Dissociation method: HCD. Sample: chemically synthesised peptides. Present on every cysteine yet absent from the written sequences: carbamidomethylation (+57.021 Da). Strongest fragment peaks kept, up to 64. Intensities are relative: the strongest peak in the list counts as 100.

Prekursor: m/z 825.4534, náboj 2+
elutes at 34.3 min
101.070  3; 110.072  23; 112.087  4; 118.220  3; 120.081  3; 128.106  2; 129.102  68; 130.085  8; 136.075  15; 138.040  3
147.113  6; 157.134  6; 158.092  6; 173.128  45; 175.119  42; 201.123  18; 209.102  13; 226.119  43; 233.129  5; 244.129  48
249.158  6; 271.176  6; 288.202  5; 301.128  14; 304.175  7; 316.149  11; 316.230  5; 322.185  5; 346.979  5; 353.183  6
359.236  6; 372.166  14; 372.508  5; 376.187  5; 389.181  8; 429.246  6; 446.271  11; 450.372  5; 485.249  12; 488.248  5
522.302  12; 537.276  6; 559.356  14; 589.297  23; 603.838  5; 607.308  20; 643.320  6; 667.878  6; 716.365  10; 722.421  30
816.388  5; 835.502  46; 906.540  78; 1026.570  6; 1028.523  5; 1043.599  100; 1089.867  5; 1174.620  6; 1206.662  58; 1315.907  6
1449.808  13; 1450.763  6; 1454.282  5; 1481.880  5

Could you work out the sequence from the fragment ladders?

The precursor is at m/z 825.4534, its charge is 2+, and its neutral mass is 1648.892 Da.

y ladder, read from the C-terminal end, beginning with water plus a proton (19.018):
y1 175.119: +156.101 = R
y2 288.202: +113.083 = L/I
y3 359.236: +71.034 = A
y4 446.271: +87.035 = S
y5 559.356: +113.085 = L/I
y6 722.421: +163.065 = Y
y7 835.502: +113.081 = L/I
y8 906.540: +71.038 = A
y9 1043.599: +137.059 = H
y10 1206.662: +163.063 = Y
What is left from the last y ion to MH+: 443.24 = unidentified residues

b series from the N-terminal end, starting value H+ (1.007):
b2 201.123: +200.116 = a gap consistent with L/I + S, or T + V
b3 316.149: +115.026 = D
b5 607.308: +291.159 = a gap consistent with K + Y

Across the two ladders, b 316.149 to the complement of y 1206.662: 128.10 = K

Reading, N- to C-terminus: [200.116]DKYHALYLSALR (unresolved stretches are given as masses). Leu and Ile weigh the same, so both are written L.

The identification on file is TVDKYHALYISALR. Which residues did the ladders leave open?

- TV: calculated 200.116, observed 200.116
Its calculated mass is 1648.894 Da, and the precursor gives 1648.892.

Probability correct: 99%
What each peak is:
110.072 → imm(H)
112.087 → imm(R-NH3)
136.075 → imm(Y)
158.092 → y1-NH3
173.128 → a2
175.119 → y1
201.123 → b2
209.102 → HA internal
244.129 → DK internal
271.176 → y2-NH3
288.202 → y2
301.128 → YH internal
316.149 → b3
322.185 → HAL internal
359.236 → y3
372.166 → YHA internal
429.246 → y4-NH3
446.271 → y4
485.249 → YHAL internal
522.302 → y9²⁺
537.276 → b9-H2O²⁺
559.356 → y5
589.297 → b5-H2O
603.838 → y10²⁺
607.308 → b5
667.878 → y11²⁺
722.421 → y6
835.502 → y7
906.540 → y8
1026.570 → y9-NH3
1043.599 → y9
1206.662 → y10